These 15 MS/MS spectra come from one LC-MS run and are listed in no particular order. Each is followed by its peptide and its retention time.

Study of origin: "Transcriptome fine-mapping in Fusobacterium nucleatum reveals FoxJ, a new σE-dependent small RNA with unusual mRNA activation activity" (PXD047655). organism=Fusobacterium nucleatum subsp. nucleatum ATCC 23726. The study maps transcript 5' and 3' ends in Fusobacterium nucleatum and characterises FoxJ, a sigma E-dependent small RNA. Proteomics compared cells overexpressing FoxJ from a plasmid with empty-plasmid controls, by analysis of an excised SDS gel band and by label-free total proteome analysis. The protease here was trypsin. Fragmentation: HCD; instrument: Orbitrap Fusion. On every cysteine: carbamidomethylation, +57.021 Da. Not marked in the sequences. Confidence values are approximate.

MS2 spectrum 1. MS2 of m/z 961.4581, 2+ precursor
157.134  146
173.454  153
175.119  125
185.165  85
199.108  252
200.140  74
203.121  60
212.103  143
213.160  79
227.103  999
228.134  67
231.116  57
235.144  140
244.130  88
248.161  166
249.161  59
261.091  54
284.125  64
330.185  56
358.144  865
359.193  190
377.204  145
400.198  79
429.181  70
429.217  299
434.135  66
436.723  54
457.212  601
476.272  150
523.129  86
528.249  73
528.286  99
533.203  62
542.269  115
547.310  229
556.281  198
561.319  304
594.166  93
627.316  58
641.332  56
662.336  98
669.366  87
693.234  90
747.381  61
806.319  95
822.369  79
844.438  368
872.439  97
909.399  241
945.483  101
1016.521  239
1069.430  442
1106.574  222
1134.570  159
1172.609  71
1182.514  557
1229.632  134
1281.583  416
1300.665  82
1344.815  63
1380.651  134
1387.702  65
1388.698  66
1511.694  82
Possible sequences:
- AIPEMVVLCSCDAVETK, 0.99
Marked peaks: 358.144 (internal-PEM); 457.212 (internal-PEMV); 1182.514 (y10); 1069.430 (y9); 1281.583 (y11); 909.399 (y8); 547.310 (y5); 556.281 (internal-PEMVV); 359.193 (y3-H2O); 248.161 (y2); 476.272 (y4); 157.134 (a2); 377.204 (y3); 1380.651 (y12); 542.269 (b5); 662.336 (y6); 669.366 (internal-PEMVVL); 523.129 (internal-CSCD); 1511.694 (y13); 822.369 (y7); 434.135 (internal-SCDA); 330.185 (internal-MVV); 641.332 (b6)
Elution time: 94.2 minutes

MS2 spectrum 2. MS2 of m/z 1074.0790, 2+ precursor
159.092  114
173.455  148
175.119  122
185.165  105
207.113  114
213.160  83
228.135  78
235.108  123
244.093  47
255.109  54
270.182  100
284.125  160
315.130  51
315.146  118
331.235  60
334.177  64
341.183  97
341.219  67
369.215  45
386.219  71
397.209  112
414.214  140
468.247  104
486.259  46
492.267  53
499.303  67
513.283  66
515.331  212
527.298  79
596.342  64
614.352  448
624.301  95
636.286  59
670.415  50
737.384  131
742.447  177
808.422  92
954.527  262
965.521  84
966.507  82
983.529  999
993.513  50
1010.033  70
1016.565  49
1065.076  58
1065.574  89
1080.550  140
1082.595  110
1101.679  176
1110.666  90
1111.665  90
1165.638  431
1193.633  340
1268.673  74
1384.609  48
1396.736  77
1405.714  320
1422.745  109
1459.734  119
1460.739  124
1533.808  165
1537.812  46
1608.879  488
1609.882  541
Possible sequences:
- DRIFNFTVSIPDKPGELAK, 0.99
Marked peaks: 614.352 (y6); 1165.638 (a10); 1193.633 (b10); 1405.714 (b12); 954.527 (y9); 742.447 (y7); 1533.808 (b13); 284.125 (internal-PGE); 1080.550 (b9); 397.209 (internal-PGEL); 468.247 (internal-PGELA); 341.183 (internal-PDK); 624.301 (internal-PDKPGE); 1065.574 (parent-NH3++); 965.521 (a8); 596.342 (y6-H2O); 331.235 (y3); 1065.076 (parent-H2O++); 255.109 (b2-NH3); 993.513 (b8); 1016.565 (y18++)
Elution time: 98.8 minutes

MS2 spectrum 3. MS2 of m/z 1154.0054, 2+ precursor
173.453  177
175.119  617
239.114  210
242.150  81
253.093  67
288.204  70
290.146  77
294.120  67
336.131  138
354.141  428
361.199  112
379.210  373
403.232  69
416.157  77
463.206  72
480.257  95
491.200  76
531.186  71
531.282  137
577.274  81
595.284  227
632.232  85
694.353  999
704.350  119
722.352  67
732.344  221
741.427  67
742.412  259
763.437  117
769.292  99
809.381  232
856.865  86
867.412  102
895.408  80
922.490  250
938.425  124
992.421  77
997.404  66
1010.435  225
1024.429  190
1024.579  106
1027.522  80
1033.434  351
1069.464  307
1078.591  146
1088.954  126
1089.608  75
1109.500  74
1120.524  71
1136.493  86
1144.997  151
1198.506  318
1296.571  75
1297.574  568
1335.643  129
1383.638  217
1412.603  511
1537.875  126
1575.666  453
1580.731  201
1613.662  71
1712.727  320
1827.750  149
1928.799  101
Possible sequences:
- LQHTDHYDVEMEDYQIDR, 0.99
Marked peaks: 694.353 (y5); 175.119 (y1); 1297.574 (y10); 1412.603 (y11); 1575.666 (y12); 354.141 (internal-HTD); 379.210 (b3); 1033.434 (y16++); 1712.727 (y13); 1198.506 (y9); 1069.464 (y8); 809.381 (y6); 595.284 (b5); 1010.435 (b8); 732.344 (b6); 239.114 (internal-HT); 1024.429 (y16-H2O++); 1144.997 (parent-H2O++); 1827.750 (y14); 336.131 (internal-HTD-H2O); 1088.954 (y17-NH3++); 938.425 (y7); 704.350 (a6); 361.199 (b3-H2O); 867.412 (a7); 1928.799 (y15); 480.257 (b4); 856.865 (y13++); 242.150 (b2); 577.274 (b5-H2O); 895.408 (b7); 416.157 (internal-DHY); 290.146 (y2); 992.421 (b8-H2O); 491.200 (internal-HTDH); 1109.500 (b9); 1613.662 (b13); 531.186 (internal-DHYD); 403.232 (y3); 253.093 (internal-DH)
Elution time: 66.9 minutes

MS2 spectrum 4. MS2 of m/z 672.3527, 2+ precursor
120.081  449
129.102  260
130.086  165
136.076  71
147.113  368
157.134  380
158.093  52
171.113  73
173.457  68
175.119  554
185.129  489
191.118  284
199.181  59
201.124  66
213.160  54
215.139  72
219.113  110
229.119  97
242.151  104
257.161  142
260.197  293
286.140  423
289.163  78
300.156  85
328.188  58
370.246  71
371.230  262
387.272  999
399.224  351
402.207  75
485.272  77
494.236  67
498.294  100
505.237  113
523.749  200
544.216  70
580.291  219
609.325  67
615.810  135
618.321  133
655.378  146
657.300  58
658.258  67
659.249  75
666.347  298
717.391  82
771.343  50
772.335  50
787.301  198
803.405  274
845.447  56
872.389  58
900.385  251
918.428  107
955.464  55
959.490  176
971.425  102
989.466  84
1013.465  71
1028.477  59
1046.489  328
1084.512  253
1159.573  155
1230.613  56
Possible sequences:
- IALGADHGGYELK, 0.99
Marked peaks: 185.129 (b2); 157.134 (a2); 147.113 (y1); 1046.489 (y10); 666.347 (y6); 260.197 (y2); 803.405 (y7); 371.230 (y3-H2O); 129.102 (y1-H2O); 1084.512 (b11); 580.291 (y11++); 523.749 (y10++); 130.086 (y1-NH3); 1159.573 (y11); 615.810 (y12++); 918.428 (y8); 242.151 (internal-ALG); 989.466 (y9); 402.207 (y7++); 171.113 (internal-LG); 136.076 (Imm-Y); 609.325 (y5); 1028.477 (y10-H2O); 1230.613 (y12); 955.464 (b10)
Another precursor seems to contribute: AFEIDGHTDSDASDEHNQVLSENR, 4+, precursor 672.30. Ions: 175.119 (y1); 219.113 (b2); 289.163 (y2); 505.237 (y4); 618.321 (y5); 717.391 (y6); 845.447 (y7); 959.490 (y8)
Elution time: 61.6 minutes

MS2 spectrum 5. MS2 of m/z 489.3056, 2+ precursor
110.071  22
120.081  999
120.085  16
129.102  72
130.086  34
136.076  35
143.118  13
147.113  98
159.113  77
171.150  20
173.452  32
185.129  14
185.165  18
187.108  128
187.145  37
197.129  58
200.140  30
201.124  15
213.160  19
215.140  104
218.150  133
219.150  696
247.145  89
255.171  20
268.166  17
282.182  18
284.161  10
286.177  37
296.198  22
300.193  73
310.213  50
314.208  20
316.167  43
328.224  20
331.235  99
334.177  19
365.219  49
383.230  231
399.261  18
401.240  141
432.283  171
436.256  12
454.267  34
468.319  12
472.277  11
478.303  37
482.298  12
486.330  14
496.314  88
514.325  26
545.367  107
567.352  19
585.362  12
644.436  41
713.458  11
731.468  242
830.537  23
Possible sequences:
- FVSVITLAK, 0.99
Marked peaks: 120.081 (Imm-F); 219.150 (a2); 731.468 (y7); 432.283 (y4); 401.240 (internal-SVIT); 218.150 (y2); 187.108 (internal-VS); 545.367 (y5); 215.140 (internal-IT); 331.235 (y3); 147.113 (y1); 247.145 (b2); 159.113 (internal-VS-CO); 300.193 (internal-SVI); 129.102 (y1-H2O); 197.129 (internal-IT-H2O); 310.213 (internal-ITL-H2O); 316.167 (b3-H2O); 644.436 (y6); 187.145 (internal-IT-CO); 286.177 (internal-VSV); 130.086 (y1-NH3); 200.140 (y2-H2O); 830.537 (y8); 328.224 (internal-ITL); 314.208 (y3-NH3); 213.160 (internal-VI); 334.177 (b3); 399.261 (internal-VSVI); 282.182 (internal-SVI-H2O); 185.165 (internal-VI-CO); 268.166 (internal-VSV-H2O); 201.124 (y2-NH3); 185.129 (internal-LA); 713.458 (y7-H2O)
Elution time: 85.2 minutes

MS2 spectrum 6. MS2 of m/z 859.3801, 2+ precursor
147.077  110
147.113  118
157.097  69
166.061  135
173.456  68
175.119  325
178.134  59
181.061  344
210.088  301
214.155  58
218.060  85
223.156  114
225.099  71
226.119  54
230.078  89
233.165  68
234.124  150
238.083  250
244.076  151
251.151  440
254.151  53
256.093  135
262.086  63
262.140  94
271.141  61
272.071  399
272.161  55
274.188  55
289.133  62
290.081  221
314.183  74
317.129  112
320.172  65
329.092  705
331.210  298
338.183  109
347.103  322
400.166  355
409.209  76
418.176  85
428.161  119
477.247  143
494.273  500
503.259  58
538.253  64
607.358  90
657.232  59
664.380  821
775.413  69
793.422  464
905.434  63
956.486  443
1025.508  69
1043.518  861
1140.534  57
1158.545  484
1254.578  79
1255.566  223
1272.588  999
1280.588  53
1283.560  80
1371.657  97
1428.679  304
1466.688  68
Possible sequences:
- ECGVNDSYEGIYGVR, 0.99
Marked peaks: 1272.588 (y11); 1043.518 (y9); 664.380 (y6); 329.092 (b3-H2O); 494.273 (y4); 1158.545 (y10); 793.422 (y7); 956.486 (y8); 272.071 (b2-H2O); 175.119 (y1); 347.103 (b3); 1428.679 (y13); 331.210 (y3); 1255.566 (y11-NH3); 290.081 (b2); 477.247 (y4-NH3); 428.161 (b4-H2O); 317.129 (internal-CGV); 1371.657 (y12); 607.358 (y5); 230.078 (internal-ND); 218.060 (internal-CG); 1254.578 (y11-H2O); 314.183 (y3-NH3); 157.097 (internal-GV); 1025.508 (y9-H2O); 775.413 (y7-H2O); 262.086 (a2); 271.141 (internal-GVN); 657.232 (b6-H2O); 1140.534 (y10-H2O); 274.188 (y2)
Elution time: 72.2 minutes

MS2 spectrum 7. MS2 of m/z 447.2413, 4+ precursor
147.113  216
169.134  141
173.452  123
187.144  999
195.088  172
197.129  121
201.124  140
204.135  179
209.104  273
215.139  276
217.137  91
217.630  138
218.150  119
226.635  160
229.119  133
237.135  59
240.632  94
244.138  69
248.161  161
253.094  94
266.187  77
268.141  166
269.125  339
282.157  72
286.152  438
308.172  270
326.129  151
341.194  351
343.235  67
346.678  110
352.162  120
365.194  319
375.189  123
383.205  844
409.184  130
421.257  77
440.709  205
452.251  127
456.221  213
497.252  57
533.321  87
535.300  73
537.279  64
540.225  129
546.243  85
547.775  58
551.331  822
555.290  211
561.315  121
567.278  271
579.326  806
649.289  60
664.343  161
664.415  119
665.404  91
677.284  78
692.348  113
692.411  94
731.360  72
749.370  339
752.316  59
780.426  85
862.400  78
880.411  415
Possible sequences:
- ERPPVITIMGHVDHGK, 0.99
Marked peaks: 187.144 (internal-IT-CO); 383.205 (b3); 551.331 (a5); 579.326 (b5); 286.152 (b2); 880.411 (y8); 341.194 (y3); 749.370 (y7); 269.125 (b2-NH3); 365.194 (b3-H2O); 215.139 (internal-IT); 147.113 (y1); 456.221 (y4); 555.290 (y5); 440.709 (y8++); 204.135 (y2); 195.088 (internal-GH); 268.141 (b2-H2O); 326.129 (internal-MGH); 169.134 (internal-PV-CO); 409.184 (internal-GHVD); 375.189 (y7++); 197.129 (internal-PV); 561.315 (b5-H2O); 352.162 (internal-HVD); 664.415 (a6); 692.348 (y6); 346.678 (y6++); 253.094 (internal-DH); 240.632 (b4++); 692.411 (b6); 862.400 (y8-H2O); 731.360 (y7-H2O); 537.279 (y5-H2O); 237.135 (internal-HV); 547.775 (y10++); 497.252 (y9++)
Elution time: 67.0 minutes

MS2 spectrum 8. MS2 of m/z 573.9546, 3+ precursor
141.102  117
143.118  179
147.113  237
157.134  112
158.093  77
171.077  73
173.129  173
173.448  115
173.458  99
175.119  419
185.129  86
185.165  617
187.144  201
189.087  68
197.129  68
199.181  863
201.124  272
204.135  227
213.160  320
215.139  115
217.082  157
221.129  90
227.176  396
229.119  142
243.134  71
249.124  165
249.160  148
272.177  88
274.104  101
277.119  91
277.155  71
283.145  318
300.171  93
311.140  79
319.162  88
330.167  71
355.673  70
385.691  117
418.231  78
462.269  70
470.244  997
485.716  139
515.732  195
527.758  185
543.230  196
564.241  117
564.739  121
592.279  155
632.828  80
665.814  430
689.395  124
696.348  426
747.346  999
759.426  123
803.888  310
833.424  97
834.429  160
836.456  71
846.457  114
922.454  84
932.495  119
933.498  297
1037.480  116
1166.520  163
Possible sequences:
- ILYFEDSRPNYFR, 0.99
Marked peaks: 747.346 (y11++); 470.244 (y7++); 199.181 (a2); 665.814 (y10++); 696.348 (y5); 175.119 (y1); 227.176 (b2); 283.145 (internal-YF-CO); 803.888 (y12++); 527.758 (y8++); 249.124 (internal-FE-CO); 1166.520 (y9-NH3); 592.279 (y9++); 249.160 (internal-LY-CO); 1037.480 (y8-NH3); 277.119 (internal-FE); 922.454 (y7-NH3); 311.140 (internal-YF); 158.093 (y1-NH3); 277.155 (internal-LY)
Elution time: 85.5 minutes

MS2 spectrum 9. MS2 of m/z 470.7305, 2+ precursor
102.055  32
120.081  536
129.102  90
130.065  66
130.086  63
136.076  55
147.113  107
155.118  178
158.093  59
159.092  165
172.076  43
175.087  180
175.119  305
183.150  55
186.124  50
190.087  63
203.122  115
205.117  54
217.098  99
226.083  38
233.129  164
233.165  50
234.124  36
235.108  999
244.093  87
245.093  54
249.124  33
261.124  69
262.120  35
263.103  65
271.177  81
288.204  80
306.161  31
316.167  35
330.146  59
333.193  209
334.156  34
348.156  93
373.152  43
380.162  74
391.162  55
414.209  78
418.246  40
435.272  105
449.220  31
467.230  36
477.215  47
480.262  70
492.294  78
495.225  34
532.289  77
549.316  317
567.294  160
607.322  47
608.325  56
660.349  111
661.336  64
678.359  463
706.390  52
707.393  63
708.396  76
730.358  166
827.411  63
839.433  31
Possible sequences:
- DFENFLR, 0.99
Marked peaks: 235.108 (a2); 120.081 (Imm-F); 678.359 (y5); 549.316 (y4); 175.119 (y1); 660.349 (y5-H2O); 435.272 (y3); 244.093 (internal-EN); 271.177 (y2-NH3); 288.204 (y2); 532.289 (y4-NH3); 263.103 (b2); 661.336 (y5-NH3); 158.093 (y1-NH3); 391.162 (internal-FEN); 245.093 (b2-H2O); 373.152 (internal-FEN-H2O); 418.246 (y3-NH3); 226.083 (internal-EN-H2O); 234.124 (internal-NF-CO); 262.120 (internal-NF); 102.055 (Imm-E)
Elution time: 89.9 minutes

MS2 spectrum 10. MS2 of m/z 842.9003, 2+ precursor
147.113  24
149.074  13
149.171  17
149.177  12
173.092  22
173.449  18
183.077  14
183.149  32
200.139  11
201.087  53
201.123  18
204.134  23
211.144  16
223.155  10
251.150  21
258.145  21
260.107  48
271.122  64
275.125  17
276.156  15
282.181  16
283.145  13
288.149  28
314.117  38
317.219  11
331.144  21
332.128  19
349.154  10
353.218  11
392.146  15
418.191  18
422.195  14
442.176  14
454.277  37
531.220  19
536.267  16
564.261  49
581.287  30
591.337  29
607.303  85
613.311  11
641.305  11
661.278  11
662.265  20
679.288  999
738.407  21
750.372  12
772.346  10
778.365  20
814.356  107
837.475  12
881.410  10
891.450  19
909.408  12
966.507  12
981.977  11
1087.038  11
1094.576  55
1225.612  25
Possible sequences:
- EAMQMGAEVFHHLGK, 0.99
Marked peaks: 1094.576 (y10); 201.087 (b2); 314.117 (b3-H2O); 454.277 (y4); 591.337 (y5); 1225.612 (y11); 147.113 (y1); 204.134 (y2); 173.092 (a2); 738.407 (y6); 332.128 (b3); 442.176 (b4-H2O); 183.077 (b2-H2O); 837.475 (y7); 966.507 (y8); 317.219 (y3); 613.311 (y11++)
Elution time: 77.0 minutes

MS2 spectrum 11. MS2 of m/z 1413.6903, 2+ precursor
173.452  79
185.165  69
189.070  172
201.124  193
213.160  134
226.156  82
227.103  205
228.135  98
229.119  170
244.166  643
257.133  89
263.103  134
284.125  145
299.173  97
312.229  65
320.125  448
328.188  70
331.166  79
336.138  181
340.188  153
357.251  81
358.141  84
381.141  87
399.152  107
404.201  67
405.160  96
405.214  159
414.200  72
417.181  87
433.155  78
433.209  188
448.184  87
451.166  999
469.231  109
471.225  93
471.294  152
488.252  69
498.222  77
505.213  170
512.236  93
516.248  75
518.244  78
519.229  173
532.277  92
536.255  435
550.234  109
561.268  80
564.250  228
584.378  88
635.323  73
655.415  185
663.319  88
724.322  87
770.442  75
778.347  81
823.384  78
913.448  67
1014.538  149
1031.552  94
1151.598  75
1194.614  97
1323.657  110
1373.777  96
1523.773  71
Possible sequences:
- MGFDIVDGPEIETVEYNFDALNIPK, 0.90
Marked peaks: 451.166 (b4); 244.166 (y2); 320.125 (internal-GFD); 536.255 (a5); 564.250 (b5); 433.209 (internal-GFDI); 655.415 (y6); 336.138 (b3); 189.070 (b2); 340.188 (internal-PEI); 471.294 (y4); 284.125 (internal-GPE); 1323.657 (y11); 469.231 (internal-PEIE); 399.152 (internal-DGPE); 1194.614 (y10); 299.173 (internal-ALN); 1031.552 (y9); 584.378 (y5); 663.319 (b6); 448.184 (internal-NFDA); 226.156 (y2-H2O); 357.251 (y3); 778.347 (b7); 433.155 (b4-H2O); 770.442 (y7); 635.323 (a6); 414.200 (internal-DALN); 1523.773 (y13); 328.188 (internal-DIV)
Elution time: 131.4 minutes

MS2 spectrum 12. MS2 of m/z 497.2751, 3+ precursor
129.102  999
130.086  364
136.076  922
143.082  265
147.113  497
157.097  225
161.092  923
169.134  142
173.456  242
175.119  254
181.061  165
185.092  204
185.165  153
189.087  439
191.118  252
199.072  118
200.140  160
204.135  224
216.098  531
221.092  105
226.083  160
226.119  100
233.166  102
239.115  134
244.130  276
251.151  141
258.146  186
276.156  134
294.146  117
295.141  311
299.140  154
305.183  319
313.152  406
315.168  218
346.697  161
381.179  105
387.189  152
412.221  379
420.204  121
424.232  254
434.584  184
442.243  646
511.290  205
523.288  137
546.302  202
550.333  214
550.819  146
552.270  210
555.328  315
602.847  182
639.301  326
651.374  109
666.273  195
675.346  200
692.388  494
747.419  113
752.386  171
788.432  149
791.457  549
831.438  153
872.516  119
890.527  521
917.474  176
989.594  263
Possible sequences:
- TSPSQVVVHIHTGK, 0.99
Marked peaks: 129.102 (y1-H2O); 161.092 (a2); 442.243 (y4); 791.457 (y7); 216.098 (internal-SQ); 890.527 (y8); 147.113 (y1); 692.388 (y6); 189.087 (b2); 313.152 (internal-PSQ); 412.221 (internal-PSQV); 130.086 (y1-NH3); 305.183 (y3); 555.328 (y5); 295.141 (internal-PSQ-H2O); 989.594 (y9); 424.232 (y4-H2O); 157.097 (internal-SP-CO); 204.135 (y2); 315.168 (internal-SQV); 511.290 (internal-PSQVV); 185.092 (internal-SP); 258.146 (a3); 434.584 (y12+++); 602.847 (y11++); 346.697 (y6++); 550.819 (y10-NH3++); 251.151 (internal-HI); 239.115 (internal-HT); 872.516 (y8-H2O); 651.374 (y12++)
Elution time: 53.5 minutes

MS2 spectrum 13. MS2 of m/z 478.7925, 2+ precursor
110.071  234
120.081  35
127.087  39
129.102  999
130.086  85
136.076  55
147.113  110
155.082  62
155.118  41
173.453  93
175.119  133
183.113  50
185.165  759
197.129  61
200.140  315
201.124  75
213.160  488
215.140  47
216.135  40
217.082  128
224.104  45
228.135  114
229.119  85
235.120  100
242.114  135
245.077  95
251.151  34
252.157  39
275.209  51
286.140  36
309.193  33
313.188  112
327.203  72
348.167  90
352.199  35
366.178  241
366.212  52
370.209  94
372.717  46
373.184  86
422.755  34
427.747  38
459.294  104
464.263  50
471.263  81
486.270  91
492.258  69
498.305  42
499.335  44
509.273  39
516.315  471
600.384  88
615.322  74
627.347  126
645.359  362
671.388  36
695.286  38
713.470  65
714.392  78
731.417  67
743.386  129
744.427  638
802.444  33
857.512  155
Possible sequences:
- VLVEGPSKK, 0.99
Marked peaks: 129.102 (y1-H2O); 185.165 (a2); 744.427 (y7); 213.160 (b2); 516.315 (y5); 645.359 (y6); 857.512 (y8); 242.114 (internal-GPS); 627.347 (y6-H2O); 313.188 (internal-PSK); 147.113 (y1); 459.294 (y4); 370.209 (internal-GPSK); 130.086 (y1-NH3); 229.119 (internal-VE); 201.124 (internal-VE-CO); 155.082 (internal-GP); 275.209 (y2); 372.717 (y7++); 224.104 (internal-GPS-H2O); 498.305 (y5-H2O); 216.135 (internal-SK); 127.087 (internal-GP-CO); 286.140 (internal-VEG)
Elution time: 32.9 minutes

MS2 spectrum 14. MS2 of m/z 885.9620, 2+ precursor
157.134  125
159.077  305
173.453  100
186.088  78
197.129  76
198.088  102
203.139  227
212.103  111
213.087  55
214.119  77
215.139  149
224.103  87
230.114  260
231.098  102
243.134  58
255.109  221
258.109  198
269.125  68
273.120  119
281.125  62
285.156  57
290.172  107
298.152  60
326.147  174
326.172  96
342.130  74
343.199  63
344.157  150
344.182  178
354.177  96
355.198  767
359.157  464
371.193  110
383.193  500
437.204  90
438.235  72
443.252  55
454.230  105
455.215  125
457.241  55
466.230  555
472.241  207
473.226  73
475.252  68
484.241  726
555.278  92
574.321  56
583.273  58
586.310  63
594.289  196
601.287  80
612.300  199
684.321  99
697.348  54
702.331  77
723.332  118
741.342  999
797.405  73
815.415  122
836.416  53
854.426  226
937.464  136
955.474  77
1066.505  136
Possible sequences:
- (pyro)-QSAITQEITEIVGGASAL, 0.99
Marked peaks: 741.342 (b7); 355.198 (a4); 484.241 (b5); 466.230 (b5-H2O); 383.193 (b4); 359.157 (internal-TQE); 159.077 (internal-SA); 230.114 (internal-TQ); 203.139 (y2); 854.426 (b8); 472.241 (internal-ITQE); 612.300 (b6); 258.109 (internal-QE); 594.289 (b6-H2O); 344.182 (internal-EIT); 215.139 (internal-IT); 937.464 (b9-H2O); 1066.505 (b10-H2O); 273.120 (internal-GGAS); 723.332 (b7-H2O); 212.103 (internal-TQ-H2O); 371.193 (internal-QEI); 290.172 (y3); 231.098 (internal-TE); 326.172 (internal-EIT-H2O); 186.088 (internal-GGA); 214.119 (internal-VGG); 955.474 (b9); 197.129 (internal-IT-H2O); 473.226 (internal-EITE); 475.252 (y6); 343.199 (y4-H2O); 243.134 (internal-EI); 285.156 (internal-VGGA); 574.321 (y7); 213.087 (internal-TE-H2O); 443.252 (internal-TEIV); 457.241 (y6-H2O); 836.416 (b8-H2O)
Elution time: 134.0 minutes

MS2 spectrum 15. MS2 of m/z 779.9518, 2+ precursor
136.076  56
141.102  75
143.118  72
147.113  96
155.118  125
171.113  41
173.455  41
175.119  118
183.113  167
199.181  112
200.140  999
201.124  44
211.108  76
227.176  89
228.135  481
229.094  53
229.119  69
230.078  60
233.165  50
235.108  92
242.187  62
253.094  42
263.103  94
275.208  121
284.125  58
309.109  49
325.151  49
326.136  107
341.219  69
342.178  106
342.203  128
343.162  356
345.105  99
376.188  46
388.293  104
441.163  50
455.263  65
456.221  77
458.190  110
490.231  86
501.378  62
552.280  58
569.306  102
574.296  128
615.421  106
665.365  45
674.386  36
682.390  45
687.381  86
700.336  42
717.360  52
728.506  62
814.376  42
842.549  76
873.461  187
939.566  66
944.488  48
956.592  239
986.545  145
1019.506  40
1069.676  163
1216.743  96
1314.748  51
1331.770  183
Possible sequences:
- NIDFLNNLNILKK, 0.99
Marked peaks: 200.140 (a2); 228.135 (b2); 343.162 (b3); 956.592 (y8); 1331.770 (y11); 1069.676 (y9); 275.208 (y2); 199.181 (internal-IL-CO); 326.136 (b3-NH3); 342.178 (internal-LNN); 615.421 (y5); 388.293 (y3); 147.113 (y1); 1216.743 (y10); 263.103 (internal-DF); 235.108 (internal-DF-CO); 227.176 (internal-IL); 490.231 (b4); 456.221 (internal-NNLN); 211.108 (b2-NH3); 842.549 (y7); 341.219 (internal-LNI); 229.119 (internal-ID); 939.566 (y8-NH3); 455.263 (internal-LNNL); 501.378 (y4); 242.187 (internal-LK); 728.506 (y6); 229.094 (internal-NN); 717.360 (b6); 1314.748 (y11-NH3); 325.151 (b3-H2O); 944.488 (b8); 376.188 (internal-IDF); 201.124 (internal-ID-CO); 814.376 (b7-NH3); 700.336 (b6-NH3)
Another precursor seems to contribute: INDDIIWIGINDR, 2+, precursor 778.91. Ions: 175.119 (y1); 458.190 (b4); 574.296 (y5); 687.381 (y6); 873.461 (y7); 986.545 (y8)
Elution time: 107.8 minutes